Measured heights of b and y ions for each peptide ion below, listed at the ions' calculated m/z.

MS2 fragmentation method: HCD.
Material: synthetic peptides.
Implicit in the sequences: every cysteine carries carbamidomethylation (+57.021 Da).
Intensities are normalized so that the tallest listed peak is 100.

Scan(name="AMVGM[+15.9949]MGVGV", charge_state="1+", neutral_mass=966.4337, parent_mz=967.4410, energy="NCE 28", mz=[850.36, 793.34, 765.36, 694.27, 666.29, 637.25, 609.27, 506.21, 462.24, 359.17, 331.20, 302.15, 274.18, 203.08, 175.11], intensity=[18, 93, 91, 100, 49, 51, 28, 90, 43, 45, 7, 12, 6, 16, 6], label=["b9", "b8", "y8", "b7", "y7", "b6", "y6", "b5", "y5", "b4", "y4", "b3", "y3", "b2", "y2"])

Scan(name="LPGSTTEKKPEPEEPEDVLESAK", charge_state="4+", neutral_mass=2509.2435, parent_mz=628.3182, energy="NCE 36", mz=[1342.64, 1168.62, 1150.56, 1116.54, 987.50, 982.48, 942.53, 932.94, 890.45, 875.43, 814.43, 810.91, 799.73, 767.38, 762.38, 761.40, 748.37, 697.86, 686.34, 671.82, 646.38, 633.34, 584.81, 557.29, 547.31, 508.59, 494.25, 456.25, 434.22, 355.20, 305.18, 274.16, 268.17, 218.15, 211.14, 147.11], intensity=[5, 7, 5, 5, 59, 4, 6, 15, 43, 4, 7, 3, 4, 6, 66, 90, 9, 14, 6, 3, 41, 2, 10, 4, 100, 3, 70, 3, 54, 12, 76, 2, 7, 21, 19, 28], label=["y12", "b11", "y21^2", "y10", "y9", "b18^2", "b9", "b17^2", "y8", "b16^2", "b8", "b15^2", "y22^3", "y21^3", "b14^2", "y7", "y20^3", "b13^2", "b7", "y12^2", "y6", "b12^2", "b11^2", "b6", "y5", "b14^3", "y9^2", "b5", "y4", "b4", "y3", "y5^2", "b3", "y2", "b2", "y1"])

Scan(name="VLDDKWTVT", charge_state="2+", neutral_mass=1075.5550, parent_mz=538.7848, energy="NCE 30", mz=[977.49, 957.50, 864.41, 858.44, 757.39, 749.38, 634.36, 571.31, 489.25, 443.21, 429.72, 328.19, 219.13, 213.16, 120.07], intensity=[26, 22, 100, 77, 13, 12, 7, 6, 3, 4, 9, 9, 18, 78, 90], label=["y8", "b8", "y7", "b7", "b6", "y6", "y5", "b5", "y8^2", "b4", "b7^2", "b3", "y2", "b2", "y1"])

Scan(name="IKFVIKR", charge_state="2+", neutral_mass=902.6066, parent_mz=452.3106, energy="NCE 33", mz=[790.53, 662.43, 515.37, 488.32, 416.30, 395.77, 389.25, 331.72, 303.21, 242.19, 175.12], intensity=[10, 100, 22, 2, 9, 18, 4, 3, 4, 9, 28], label=["y6", "y5", "y4", "b4", "y3", "y6^2", "b3", "y5^2", "y2", "b2", "y1"])

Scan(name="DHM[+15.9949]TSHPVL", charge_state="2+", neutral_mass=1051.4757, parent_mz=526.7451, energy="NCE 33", mz=[800.40, 725.27, 653.36, 588.21, 501.18, 469.23, 465.28, 461.20, 411.66, 400.13, 363.14, 328.22, 253.09, 231.17], intensity=[27, 65, 12, 13, 12, 12, 5, 22, 18, 13, 52, 71, 100, 12], label=["y7", "b6", "y6", "b5", "b4", "y8^2", "y4", "b8^2", "b7^2", "b3", "b6^2", "y3", "b2", "y2"])

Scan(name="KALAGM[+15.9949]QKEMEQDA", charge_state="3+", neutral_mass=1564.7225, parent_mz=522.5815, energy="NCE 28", mz=[978.42, 973.51, 850.36, 844.47, 738.84, 716.38, 681.33, 617.30, 588.32, 552.78, 487.26, 462.18, 441.28, 422.74, 384.26, 358.69, 333.14, 313.22, 294.66, 205.08, 200.14], intensity=[2, 3, 3, 3, 100, 12, 58, 100, 10, 66, 20, 2, 21, 5, 19, 2, 8, 14, 12, 94, 5], label=["y8", "b9", "y7", "b8", "b13^2", "b7", "b12^2", "b11^2", "b6", "b10^2", "b9^2", "y4", "b5", "b8^2", "b4", "b7^2", "y3", "b3", "b6^2", "y2", "b2"])

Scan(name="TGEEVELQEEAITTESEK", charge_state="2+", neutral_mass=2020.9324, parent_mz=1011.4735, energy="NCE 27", mz=[1734.83, 1605.79, 1506.72, 1429.67, 1377.67, 1328.62, 1264.59, 1215.54, 1144.50, 1136.53, 1015.46, 1007.49, 886.42, 878.45, 807.41, 758.36, 694.33, 645.27, 593.28, 516.23, 492.23, 417.16, 363.19, 288.12, 276.16, 159.08, 147.11], intensity=[3, 24, 99, 4, 88, 14, 100, 18, 10, 92, 14, 45, 20, 38, 33, 38, 87, 46, 29, 48, 16, 50, 24, 26, 5, 8, 5], label=["y15", "y14", "y13", "b13", "y12", "b12", "y11", "b11", "b10", "y10", "b9", "y9", "b8", "y8", "y7", "b7", "y6", "b6", "y5", "b5", "y4", "b4", "y3", "b3", "y2", "b2", "y1"])

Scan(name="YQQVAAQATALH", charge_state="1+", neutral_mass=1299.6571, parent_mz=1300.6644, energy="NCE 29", mz=[1145.59, 1032.51, 1009.54, 961.47, 881.48, 860.43, 789.39, 782.42, 711.38, 661.33, 640.34, 590.29, 519.26, 512.28, 441.25, 420.19, 340.20, 292.13, 269.16, 156.08], intensity=[80, 75, 26, 43, 34, 92, 64, 95, 96, 83, 69, 68, 62, 100, 77, 76, 27, 36, 28, 56], label=["b11", "b10", "y10", "b9", "y9", "b8", "b7", "y8", "y7", "b6", "y6", "b5", "b4", "y5", "y4", "b3", "y3", "b2", "y2", "y1"])

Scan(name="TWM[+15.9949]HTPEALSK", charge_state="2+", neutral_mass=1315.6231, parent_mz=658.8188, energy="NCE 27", mz=[1170.52, 1083.49, 1029.50, 970.41, 899.37, 882.47, 745.41, 673.28, 644.36, 608.29, 585.77, 547.31, 542.25, 515.26, 485.71, 441.74, 435.17, 418.27, 347.23, 288.13, 234.14, 147.11], intensity=[10, 26, 38, 20, 8, 76, 52, 50, 88, 40, 4, 2, 6, 100, 10, 10, 18, 24, 16, 50, 60, 28], label=["b10", "b9", "y9", "b8", "b7", "y8", "y7", "b5", "y6", "y10^2", "b10^2", "y5", "b9^2", "y9^2", "b8^2", "y8^2", "b3", "y4", "y3", "b2", "y2", "y1"])

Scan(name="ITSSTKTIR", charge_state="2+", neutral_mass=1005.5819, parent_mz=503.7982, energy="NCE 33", mz=[893.51, 792.46, 705.43, 618.39, 517.35, 447.26, 396.73, 389.25, 353.22, 215.14, 175.12], intensity=[53, 100, 29, 19, 12, 83, 61, 13, 13, 18, 23], label=["y8", "y7", "y6", "y5", "y4", "y8^2", "y7^2", "y3", "y6^2", "b2", "y1"])